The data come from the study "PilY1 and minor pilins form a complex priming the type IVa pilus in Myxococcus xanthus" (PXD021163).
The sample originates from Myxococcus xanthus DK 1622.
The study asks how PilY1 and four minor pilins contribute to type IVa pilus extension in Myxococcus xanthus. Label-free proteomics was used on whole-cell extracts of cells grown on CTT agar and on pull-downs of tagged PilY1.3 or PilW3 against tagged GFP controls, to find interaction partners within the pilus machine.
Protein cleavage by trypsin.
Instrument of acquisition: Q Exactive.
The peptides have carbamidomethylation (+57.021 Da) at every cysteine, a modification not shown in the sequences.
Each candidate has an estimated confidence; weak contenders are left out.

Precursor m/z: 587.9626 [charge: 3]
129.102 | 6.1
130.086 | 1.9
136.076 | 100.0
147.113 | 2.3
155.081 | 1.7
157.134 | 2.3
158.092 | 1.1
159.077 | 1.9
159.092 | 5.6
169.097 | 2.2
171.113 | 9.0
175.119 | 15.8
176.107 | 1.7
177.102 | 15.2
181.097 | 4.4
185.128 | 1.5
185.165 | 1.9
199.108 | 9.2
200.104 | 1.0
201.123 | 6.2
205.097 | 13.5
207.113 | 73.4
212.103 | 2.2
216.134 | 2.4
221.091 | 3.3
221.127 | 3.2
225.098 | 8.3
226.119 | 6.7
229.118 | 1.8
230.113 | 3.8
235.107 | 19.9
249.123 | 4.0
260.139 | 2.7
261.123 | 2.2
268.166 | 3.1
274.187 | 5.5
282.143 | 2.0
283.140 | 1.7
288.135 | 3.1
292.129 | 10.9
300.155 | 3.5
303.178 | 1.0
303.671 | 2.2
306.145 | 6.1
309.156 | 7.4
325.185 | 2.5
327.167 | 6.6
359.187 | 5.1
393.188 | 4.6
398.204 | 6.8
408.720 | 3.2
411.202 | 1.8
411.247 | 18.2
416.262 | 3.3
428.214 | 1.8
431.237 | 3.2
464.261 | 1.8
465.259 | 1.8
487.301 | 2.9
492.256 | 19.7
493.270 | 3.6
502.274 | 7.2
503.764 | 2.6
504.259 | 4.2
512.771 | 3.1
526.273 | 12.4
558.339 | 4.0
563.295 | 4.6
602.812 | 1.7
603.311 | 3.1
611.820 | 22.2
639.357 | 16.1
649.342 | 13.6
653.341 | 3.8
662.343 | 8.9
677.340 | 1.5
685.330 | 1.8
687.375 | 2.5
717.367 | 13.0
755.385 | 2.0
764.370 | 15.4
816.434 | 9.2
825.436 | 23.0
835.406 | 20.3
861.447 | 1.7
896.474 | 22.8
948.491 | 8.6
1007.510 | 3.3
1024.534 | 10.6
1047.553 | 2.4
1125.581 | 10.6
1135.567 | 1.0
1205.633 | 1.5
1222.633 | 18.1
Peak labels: 175.119 y1 +R; 274.187 y2 +V; 411.247 y3 +H; 526.273 y4 +D; 639.357 y5 +L; 825.436 y6 +W; 896.474 y7 +A; 1024.534 y8 +Q; 512.771 y8²⁺; 1125.581 y9 +T; 563.295 y9²⁺; 1222.633 y10 +P; 611.820 y10²⁺; 662.343 y11²⁺ +T; 235.107 b2 +AY; 292.129 b3 +G; 158.092 y1-NH3; 1007.510 y8-NH3; 503.764 y8-H2O²⁺; 504.259 y8-NH3²⁺; 602.812 y10-H2O²⁺; 603.311 y10-NH3²⁺; 653.341 y11-H2O²⁺; 755.385 y13-H2O²⁺; 207.113 a2; 171.113 int TP-CO; 177.102 int GF-CO; 181.097 int TP-H2O; 199.108 int TP; 200.104 int QA; 201.123 int LD-CO; 205.097 int GF; 212.103 int TQ-H2O; 221.091 int YG; 221.127 int FT-CO; 229.118 int LD; 230.113 int TQ; 249.123 int FT; 282.143 int TPT-H2O; 288.135 int GFT-H2O; 300.155 int TPT; 306.145 int GFT; 309.156 int PTQ-H2O; 327.167 int PTQ; 398.204 int PTQA; 428.214 int TPTQ; 136.076 imm Y; 159.092 imm W
Possible sequences: {"AYGFTPTQAWLDHVR": 0.99}
PTMs: none
Calculated mass: 1760.8635 Da
Mass error: +1.4 ppm
Intensity explained: 72%
Backbone bonds with an ion: 13 of 14
Protein: Dipeptidyl-peptidase (MXAN_0870, Q1DDZ2)
Organism: Myxococcus xanthus
Further peaks fit a co-eluting peptide: SHPAVPQVLADFAQQR (3+, m/z 588.64): 225.098 b2; 303.178 y2; 393.188 b4; 431.237 y3; 492.256 b5; 502.274 y4; 649.342 y5; 717.367 b7; 764.370 y6; 816.434 b8; 835.406 y7; 948.491 y8; 1047.553 y9